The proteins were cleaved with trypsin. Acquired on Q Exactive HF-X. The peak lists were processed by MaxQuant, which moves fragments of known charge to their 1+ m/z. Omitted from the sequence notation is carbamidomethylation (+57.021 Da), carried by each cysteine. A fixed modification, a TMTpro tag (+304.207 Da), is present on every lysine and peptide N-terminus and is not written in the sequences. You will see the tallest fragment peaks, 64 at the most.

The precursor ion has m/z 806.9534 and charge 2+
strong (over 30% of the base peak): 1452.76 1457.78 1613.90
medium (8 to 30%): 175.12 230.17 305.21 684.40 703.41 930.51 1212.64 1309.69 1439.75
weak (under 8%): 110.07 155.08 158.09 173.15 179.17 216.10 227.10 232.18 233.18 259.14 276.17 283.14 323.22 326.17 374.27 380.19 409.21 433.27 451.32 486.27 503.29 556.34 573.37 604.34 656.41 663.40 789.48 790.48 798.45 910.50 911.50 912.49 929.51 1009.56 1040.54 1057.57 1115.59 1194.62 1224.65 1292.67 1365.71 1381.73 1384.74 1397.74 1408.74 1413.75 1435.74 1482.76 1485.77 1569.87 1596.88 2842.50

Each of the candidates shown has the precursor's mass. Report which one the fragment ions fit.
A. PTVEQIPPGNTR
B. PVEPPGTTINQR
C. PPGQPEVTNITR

Selected: C, PPGQPEVTNITR. Matched b and y fragment ions: 2 for A, 1 for B and 12 for C.

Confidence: 99%
Matched peaks: 305.21: cleaved tag, 684.40: b4, 175.12: y1, 703.41: y6, 929.51: y8, 656.41: a4, 556.34: b3, 374.27: a1, 604.34: y5, 259.14: y2-NH3, 911.50: y8-H2O, 1194.62: y11-NH3, 1057.57: y9, 912.49: y8-NH3, 486.27: y4-NH3, 1009.56: b7, 503.29: y4, 910.50: b6, 1224.65: b9, 276.17: y2, 158.09: y1-NH3, 1040.54: y9-NH3